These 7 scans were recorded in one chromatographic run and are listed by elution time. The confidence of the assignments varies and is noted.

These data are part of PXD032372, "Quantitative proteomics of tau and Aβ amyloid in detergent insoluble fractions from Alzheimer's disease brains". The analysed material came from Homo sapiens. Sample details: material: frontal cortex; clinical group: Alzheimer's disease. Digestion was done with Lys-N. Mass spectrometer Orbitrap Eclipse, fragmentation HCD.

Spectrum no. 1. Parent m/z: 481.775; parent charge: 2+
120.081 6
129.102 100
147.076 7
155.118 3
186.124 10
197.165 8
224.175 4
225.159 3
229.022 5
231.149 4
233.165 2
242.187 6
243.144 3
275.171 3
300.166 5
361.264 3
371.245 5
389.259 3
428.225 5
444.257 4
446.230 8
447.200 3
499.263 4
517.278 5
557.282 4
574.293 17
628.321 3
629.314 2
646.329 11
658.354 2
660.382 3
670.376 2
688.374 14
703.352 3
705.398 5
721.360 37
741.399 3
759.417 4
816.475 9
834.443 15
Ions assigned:
120.081,imm F
147.076,y2
186.124,int GK
224.175,b2-H2O
225.159,b2-NH3
242.187,b2
243.144,int GGK
275.171,y3
300.166,int GGGK
361.264,a3
371.245,b3-H2O
389.259,b3
444.257,b10^2
446.230,y6
517.278,y7
574.293,y8
660.382,a8
670.376,b8-H2O
688.374,b8
721.360,y9
816.475,b9
834.443,y10
Match: KLFGAGGGKAG, probability 99%
PTMs: none
Formula: C43H71N13O12
Organism: Homo sapiens
Neutral mass: 961.535 Da

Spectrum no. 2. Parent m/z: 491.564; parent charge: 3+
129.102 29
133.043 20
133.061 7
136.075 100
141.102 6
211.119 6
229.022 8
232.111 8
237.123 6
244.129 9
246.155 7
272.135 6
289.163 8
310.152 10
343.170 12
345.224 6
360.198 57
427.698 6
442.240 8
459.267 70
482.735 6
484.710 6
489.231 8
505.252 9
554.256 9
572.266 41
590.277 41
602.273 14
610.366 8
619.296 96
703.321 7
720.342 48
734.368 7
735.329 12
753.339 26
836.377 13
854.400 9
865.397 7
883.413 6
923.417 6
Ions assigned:
133.043,imm C(cam)
133.061,y1
136.075,imm Y
244.129,b2
272.135,y2-NH3
289.163,y2
310.152,y5^2
343.170,y3-NH3
360.198,y3
427.698,b8^2
442.240,y4-NH3
459.267,y4
489.231,b5
572.266,b6-H2O
590.277,b6
602.273,y5-NH3
619.296,y5
703.321,y6-NH3
720.342,y6
735.329,b7-H2O
753.339,b7
836.377,b8-H2O
865.397,y7-H2O
883.413,y7
Match: KDSTGTYTC(cam)VARN, probability 99%
PTMs: carbamidomethylation on C9
Formula: C59H97N19O23S
Organism: Homo sapiens
Neutral mass: 1471.670 Da

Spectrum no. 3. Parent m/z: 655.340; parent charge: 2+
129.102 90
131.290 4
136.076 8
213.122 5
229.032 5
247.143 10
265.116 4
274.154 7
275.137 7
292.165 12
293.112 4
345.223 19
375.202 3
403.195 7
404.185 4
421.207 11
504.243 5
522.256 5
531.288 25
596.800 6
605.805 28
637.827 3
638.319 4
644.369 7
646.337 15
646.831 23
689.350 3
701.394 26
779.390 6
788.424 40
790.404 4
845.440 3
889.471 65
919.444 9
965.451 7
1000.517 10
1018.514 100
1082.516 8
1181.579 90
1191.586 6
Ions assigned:
136.076,imm Y
265.116,int YE-CO
274.154,b2-H2O
275.137,b2-NH3
292.165,b2
293.112,int YE
345.223,y3
403.195,b3-H2O
404.185,b3-NH3
421.207,b3
504.243,b4-H2O
522.256,b4
531.288,y5
596.800,b11^2
644.369,y6
646.337,prec-H2O^2
646.831,prec-NH3^2
701.394,y7
779.390,b7
788.424,y8
889.471,y9
965.451,b9
1018.514,y10
1181.579,y11
Match: KYETSGIGEARV, probability 99%
PTMs: none
Formula: C56H92N16O20
Organism: Homo sapiens
Neutral mass: 1308.665 Da

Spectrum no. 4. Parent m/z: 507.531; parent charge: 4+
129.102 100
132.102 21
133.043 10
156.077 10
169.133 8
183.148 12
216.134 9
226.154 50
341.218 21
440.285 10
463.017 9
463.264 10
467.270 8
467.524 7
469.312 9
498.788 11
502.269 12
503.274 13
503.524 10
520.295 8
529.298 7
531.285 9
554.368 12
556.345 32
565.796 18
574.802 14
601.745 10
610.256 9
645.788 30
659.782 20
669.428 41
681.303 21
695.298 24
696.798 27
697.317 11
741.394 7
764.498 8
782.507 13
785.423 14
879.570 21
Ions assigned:
503.274,prec-NH3^4
503.524,prec-NH3^4 M+1
529.298,y5
741.394,b12-NH3^2
785.423,b13^2
Match: KERTHFTVRLTEAKPVD, probability 60%
Neutral mass: 2026.095 Da

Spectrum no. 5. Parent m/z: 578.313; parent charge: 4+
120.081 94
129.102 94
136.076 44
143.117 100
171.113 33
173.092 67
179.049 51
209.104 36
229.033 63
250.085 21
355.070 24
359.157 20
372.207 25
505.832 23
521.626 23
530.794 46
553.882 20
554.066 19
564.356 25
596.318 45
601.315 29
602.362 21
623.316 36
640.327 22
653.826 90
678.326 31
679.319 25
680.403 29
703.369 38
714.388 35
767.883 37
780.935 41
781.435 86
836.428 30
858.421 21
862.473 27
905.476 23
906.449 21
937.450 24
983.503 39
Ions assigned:
120.081,imm F
129.102,b2^2
136.076,imm Y
372.207,y6^2
530.794,y9^2
596.318,y10^2
653.826,y11^2
703.369,y12^2
767.883,y13^2
Match: KKVGTYVEVDMFGLPVDTRR, probability 90%
PTMs: none
Formula: C103H168N28O30S
Organism: Homo sapiens
Neutral mass: 2309.223 Da

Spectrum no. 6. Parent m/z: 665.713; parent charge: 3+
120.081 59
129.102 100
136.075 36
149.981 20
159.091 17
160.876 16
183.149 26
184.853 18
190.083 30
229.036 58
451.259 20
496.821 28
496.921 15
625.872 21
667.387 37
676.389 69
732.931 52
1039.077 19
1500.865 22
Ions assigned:
190.083,y2
496.821,b9^2
625.872,b12^2
667.387,b13-H2O^2
676.389,b13^2
732.931,b14^2
Match: KDRLPLAVVGSNTIIEVNG, probability 90%
PTMs: none
Formula: C87H151N25O28
Organism: Homo sapiens
Neutral mass: 1994.117 Da

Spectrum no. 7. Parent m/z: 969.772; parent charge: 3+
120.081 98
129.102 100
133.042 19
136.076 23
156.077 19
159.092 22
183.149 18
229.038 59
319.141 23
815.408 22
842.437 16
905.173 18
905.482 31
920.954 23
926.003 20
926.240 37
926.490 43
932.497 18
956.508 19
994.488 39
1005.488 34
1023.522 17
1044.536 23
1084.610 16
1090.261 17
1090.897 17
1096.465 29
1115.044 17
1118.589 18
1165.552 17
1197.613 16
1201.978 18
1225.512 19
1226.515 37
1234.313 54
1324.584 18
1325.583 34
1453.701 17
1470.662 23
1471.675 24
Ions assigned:
120.081,imm F
133.042,imm C(cam)
136.076,imm Y
156.077,y1
319.141,y2
1005.488,b8
1096.465,y9
1225.512,y10
1324.584,y11
1470.662,b12
1471.675,b12 M+1
Match: KLEQEFTEC(cam)FSAIVEGDSFEEIYH, probability 90%
PTMs: carbamidomethylation on C9
Formula: C130H187N29O45S
Organism: Homo sapiens
Neutral mass: 2906.294 Da